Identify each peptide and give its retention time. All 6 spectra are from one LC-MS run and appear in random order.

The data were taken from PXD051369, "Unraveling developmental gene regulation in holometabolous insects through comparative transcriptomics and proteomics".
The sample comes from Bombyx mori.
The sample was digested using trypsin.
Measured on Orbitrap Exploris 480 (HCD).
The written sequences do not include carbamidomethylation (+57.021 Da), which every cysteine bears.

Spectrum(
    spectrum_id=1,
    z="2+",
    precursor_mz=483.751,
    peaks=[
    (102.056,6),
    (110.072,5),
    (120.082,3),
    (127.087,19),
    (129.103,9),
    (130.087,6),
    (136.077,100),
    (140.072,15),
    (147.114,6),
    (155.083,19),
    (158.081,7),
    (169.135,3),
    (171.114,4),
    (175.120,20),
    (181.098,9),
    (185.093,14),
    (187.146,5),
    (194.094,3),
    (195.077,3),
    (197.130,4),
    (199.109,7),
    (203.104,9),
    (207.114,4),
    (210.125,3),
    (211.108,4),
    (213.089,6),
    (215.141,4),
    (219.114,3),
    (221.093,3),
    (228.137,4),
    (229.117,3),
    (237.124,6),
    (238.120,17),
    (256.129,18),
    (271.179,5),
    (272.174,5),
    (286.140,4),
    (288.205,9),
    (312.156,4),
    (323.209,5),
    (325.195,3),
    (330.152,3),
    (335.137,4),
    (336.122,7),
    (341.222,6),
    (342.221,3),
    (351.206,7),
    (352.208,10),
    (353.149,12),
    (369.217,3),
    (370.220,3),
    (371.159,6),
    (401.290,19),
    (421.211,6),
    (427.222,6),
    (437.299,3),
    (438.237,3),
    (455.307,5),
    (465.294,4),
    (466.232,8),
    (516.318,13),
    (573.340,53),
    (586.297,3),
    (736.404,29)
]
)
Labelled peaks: a1 102.056, imm. Y 136.077, y1 175.120, a2 203.104, b2-H2O 213.089, int. YG 221.093, y2-NH3 271.179, int. GDI 286.140, y2 288.205, int. YGD 336.122, y3 401.290, y4 516.318, y5 573.340, y6 736.404
Proposed peptide: ETYGDIIR
How sure: 99%
Elution time: 59.7 minutes

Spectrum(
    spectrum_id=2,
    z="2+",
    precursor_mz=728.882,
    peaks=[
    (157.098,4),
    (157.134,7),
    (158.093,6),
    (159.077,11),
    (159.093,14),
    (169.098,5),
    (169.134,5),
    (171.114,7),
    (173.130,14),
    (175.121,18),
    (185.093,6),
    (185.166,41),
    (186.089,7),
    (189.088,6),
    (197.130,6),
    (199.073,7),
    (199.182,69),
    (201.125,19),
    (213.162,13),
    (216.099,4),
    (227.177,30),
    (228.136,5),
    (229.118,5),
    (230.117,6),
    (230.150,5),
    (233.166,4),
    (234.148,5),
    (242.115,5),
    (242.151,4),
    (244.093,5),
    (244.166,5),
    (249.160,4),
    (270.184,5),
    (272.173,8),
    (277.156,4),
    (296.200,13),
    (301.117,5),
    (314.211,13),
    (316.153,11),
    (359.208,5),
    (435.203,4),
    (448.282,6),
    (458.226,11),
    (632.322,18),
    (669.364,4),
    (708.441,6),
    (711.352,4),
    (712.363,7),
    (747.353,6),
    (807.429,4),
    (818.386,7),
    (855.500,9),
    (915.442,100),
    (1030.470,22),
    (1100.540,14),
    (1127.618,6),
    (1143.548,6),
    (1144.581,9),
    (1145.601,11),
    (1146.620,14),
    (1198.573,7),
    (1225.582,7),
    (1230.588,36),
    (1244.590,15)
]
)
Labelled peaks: int. SP-CO 157.098, y1-NH3 158.093, int. PA 169.098, int. IS-CO 173.130, y1 175.121, int. SP 185.093, a2 199.182, int. IS 201.125, b2 227.177, int. LD 229.118, y2 272.173, b3-H2O 296.200, b3 314.211, int. SLD 316.153, y3 359.208, y8(2+) 458.226, y5 632.322, y6 747.353, b8-H2O 807.429, y7 818.386, y8 915.442, y9 1030.470, y10 1143.548, y11 1230.588
Proposed peptide: IISLDPADCLSPR
How sure: 99%
Elution time: 92.9 minutes

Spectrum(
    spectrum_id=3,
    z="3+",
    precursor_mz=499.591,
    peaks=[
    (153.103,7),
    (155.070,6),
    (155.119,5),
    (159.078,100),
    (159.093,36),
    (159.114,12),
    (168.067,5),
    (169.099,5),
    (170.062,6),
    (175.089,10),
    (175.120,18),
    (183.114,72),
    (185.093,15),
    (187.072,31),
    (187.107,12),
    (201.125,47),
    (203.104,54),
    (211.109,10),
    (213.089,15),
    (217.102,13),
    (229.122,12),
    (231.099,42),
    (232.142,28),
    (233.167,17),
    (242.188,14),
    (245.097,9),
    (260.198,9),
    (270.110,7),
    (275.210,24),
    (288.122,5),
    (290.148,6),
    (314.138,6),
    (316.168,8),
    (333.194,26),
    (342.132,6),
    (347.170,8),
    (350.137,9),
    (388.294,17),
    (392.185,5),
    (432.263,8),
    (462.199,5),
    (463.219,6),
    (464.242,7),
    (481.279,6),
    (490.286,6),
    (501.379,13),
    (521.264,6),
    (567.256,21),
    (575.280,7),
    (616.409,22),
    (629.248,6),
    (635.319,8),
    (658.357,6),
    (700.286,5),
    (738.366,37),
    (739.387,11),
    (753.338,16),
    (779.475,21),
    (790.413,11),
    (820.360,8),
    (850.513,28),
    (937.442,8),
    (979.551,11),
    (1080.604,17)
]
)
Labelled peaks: a2 159.078, b2 187.072, b3-H2O 270.110, y2 275.210, b3 288.122, int. AYD 350.137, y3 388.294, int. YDI 392.185, int. AYDI 463.219, y8-H2O(2+) 481.279, y8(2+) 490.286, y4 501.379, y5 616.409, b6-H2O 629.248, b7-H2O 700.286, y6 779.475, y7 850.513, y8 979.551, y9 1080.604
Proposed peptide: DATETEAYDILKK
How sure: 99%
Elution time: 72.0 minutes

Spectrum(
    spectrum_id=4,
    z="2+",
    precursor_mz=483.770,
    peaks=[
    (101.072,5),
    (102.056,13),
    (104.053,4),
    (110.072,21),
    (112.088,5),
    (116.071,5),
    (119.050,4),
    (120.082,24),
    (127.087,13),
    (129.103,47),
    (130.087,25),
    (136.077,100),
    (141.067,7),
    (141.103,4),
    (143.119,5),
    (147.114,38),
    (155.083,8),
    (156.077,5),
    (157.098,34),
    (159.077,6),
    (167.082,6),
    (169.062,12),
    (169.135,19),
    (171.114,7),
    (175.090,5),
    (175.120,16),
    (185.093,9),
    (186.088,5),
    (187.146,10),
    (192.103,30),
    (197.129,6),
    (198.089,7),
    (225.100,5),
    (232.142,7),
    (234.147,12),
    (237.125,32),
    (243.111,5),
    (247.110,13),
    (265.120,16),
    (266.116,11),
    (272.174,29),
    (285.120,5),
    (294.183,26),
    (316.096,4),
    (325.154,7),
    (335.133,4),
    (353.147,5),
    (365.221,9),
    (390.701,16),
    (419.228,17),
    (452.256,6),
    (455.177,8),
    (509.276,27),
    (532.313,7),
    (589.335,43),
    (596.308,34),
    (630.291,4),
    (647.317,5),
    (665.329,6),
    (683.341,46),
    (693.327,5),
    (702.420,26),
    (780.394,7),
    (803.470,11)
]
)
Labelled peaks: imm. Q 101.072, y1-H2O 129.103, y1-NH3 130.087, imm. Y 136.077, y1 147.114, y2 234.147, a2 237.125, b2-H2O 247.110, b2 265.120, y4 419.228, y5 532.313, y6 589.335, y7 702.420, y8 803.470
Proposed peptide: YTIGLGQSK
How sure: 99%
Elution time: 54.4 minutes

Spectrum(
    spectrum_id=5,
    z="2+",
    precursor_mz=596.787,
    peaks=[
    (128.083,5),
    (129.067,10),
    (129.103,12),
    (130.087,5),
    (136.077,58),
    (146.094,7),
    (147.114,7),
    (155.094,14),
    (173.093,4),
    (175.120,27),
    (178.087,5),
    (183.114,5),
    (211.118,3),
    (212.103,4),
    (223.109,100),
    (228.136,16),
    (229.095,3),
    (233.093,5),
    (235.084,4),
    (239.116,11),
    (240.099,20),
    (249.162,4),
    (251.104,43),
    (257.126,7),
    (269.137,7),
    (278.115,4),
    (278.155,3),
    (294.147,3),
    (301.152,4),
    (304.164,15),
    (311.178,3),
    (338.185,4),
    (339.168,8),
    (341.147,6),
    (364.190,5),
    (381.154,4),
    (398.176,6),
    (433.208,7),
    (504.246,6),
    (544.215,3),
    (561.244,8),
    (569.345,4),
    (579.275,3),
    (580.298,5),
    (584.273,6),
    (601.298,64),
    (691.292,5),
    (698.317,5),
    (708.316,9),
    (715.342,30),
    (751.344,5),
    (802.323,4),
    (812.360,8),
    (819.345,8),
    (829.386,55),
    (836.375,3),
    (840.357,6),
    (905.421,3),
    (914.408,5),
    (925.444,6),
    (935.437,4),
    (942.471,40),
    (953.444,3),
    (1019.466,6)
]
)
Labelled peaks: imm. Y 136.077, y1 175.120, int. NP 212.103, a2 223.109, int. LN 228.136, int. NN 229.095, b2-H2O 233.093, b2 251.104, y5(2+) 301.152, y2 304.164, b3 364.190, y3 433.208, y4 504.246, y5-NH3 584.273, y5 601.298, y6-NH3 698.317, y6 715.342, y7-NH3 812.360, y7 829.386, y8-NH3 925.444, y8 942.471
Proposed peptide: SYLNNPAEER
How sure: 99%
Elution time: 46.2 minutes

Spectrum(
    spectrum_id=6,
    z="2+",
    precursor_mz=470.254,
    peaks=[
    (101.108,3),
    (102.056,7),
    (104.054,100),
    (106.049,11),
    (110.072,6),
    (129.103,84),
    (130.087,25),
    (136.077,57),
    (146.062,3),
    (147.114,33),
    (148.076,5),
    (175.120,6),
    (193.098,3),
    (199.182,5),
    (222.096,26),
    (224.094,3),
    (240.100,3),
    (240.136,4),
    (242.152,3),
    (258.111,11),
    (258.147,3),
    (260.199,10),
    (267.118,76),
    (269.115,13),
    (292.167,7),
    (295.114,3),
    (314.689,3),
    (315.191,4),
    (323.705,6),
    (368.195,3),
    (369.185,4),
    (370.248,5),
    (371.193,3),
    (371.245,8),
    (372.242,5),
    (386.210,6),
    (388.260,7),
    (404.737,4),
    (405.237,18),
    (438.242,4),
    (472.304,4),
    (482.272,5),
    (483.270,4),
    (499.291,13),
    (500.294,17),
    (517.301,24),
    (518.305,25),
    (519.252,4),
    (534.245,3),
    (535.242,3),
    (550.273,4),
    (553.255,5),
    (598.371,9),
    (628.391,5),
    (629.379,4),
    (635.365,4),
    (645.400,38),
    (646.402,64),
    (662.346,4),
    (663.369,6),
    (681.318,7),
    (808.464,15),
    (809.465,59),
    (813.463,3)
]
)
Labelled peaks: imm. K 101.108, imm. E 102.056, imm. M 104.054, y1-H2O 129.103, y1-NH3 130.087, imm. Y 136.077, y1 147.114, int. EQ-H2O 240.100, int. KE-H2O 240.136, int. QI 242.152, int. EQ 258.111, int. KE 258.147, y2 260.199, a2 267.118, int. YK 292.167, b2 295.114, y5-NH3(2+) 314.689, int. KEQ-H2O 368.195, y3-H2O 370.248, int. EQI 371.193, int. KEQ 386.210, y3 388.260, y6(2+) 404.737, y4-H2O 499.291, y4 517.301, b4-H2O 534.245, y5 645.400, y6 808.464
Proposed peptide: MYKEQIK
How sure: 99%
Elution time: 26.1 minutes